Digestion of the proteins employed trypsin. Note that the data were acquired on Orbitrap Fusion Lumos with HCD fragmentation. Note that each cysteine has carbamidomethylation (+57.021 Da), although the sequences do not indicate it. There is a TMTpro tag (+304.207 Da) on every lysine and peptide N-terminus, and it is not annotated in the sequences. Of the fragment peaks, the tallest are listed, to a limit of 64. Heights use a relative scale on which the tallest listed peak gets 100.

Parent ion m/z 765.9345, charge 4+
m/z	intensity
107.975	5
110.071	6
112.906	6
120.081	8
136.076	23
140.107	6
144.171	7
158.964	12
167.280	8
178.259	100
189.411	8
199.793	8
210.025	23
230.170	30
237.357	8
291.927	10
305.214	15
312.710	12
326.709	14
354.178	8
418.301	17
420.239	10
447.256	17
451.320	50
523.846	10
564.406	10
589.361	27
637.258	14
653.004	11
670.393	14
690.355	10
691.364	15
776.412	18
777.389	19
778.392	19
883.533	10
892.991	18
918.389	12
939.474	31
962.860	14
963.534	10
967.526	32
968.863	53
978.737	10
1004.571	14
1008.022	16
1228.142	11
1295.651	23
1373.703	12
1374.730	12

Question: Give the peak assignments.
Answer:
136.076 → imm(Y)
305.214 → whole tag
420.239 → b1
451.320 → y1
523.846 → y3++
589.361 → y7+++
670.393 → y9+++
776.412 → b4
883.533 → y7++
892.991 → b10++
939.474 → b5
1008.022 → b12++
1295.651 → b8

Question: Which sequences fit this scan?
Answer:
1. DIENYIQDGKDDYKK: 0.98

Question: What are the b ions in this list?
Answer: b1, b4, b5, b8, b10 and b12.

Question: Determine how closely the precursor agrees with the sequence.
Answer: Computed m/z 765.9303, giving +5.5 ppm error.

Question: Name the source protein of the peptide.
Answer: DNA repair protein RAD50 (Rad50, P70388), residues 960 to 974.